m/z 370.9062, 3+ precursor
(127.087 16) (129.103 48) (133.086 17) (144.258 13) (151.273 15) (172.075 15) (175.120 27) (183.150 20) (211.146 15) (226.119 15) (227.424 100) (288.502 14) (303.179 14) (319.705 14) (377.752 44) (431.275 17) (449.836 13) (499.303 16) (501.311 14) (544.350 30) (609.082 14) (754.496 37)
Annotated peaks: 175.120 -> y1+ | 303.179 -> y3+ | 431.275 -> y4+ | 754.496 -> y7+ | 377.752 -> y7++
Suggested sequence: IDKPILKAGR
P(correct): 0.99
Mods: none | Formula: C50H91N15O13 | Theoretical neutral mass: 1109.6921 Da | Precursor mass error: +4.2 ppm | Bond coverage: 4 of 9 | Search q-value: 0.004 | Protein: Large ribosomal subunit protein uL2 (RPL8, P62917) | Order taken from the database: I1-K3, P4-L6, A8-G9

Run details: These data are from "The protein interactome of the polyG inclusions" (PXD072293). Organism(s): Homo sapiens. Sample conditions: strain: HEK293T; material: cells; genotype: nuclear polyG-EGFP overexpression; treatment: transfection with polyG-EGFP plasmid; time: 48 hours post transfection; extract: purified sarcosyl-insoluble inclusion fraction. The protein sample was treated with trypsin for digestion. Peptides were fragmented with HCD and the spectra were recorded on timsTOF Pro.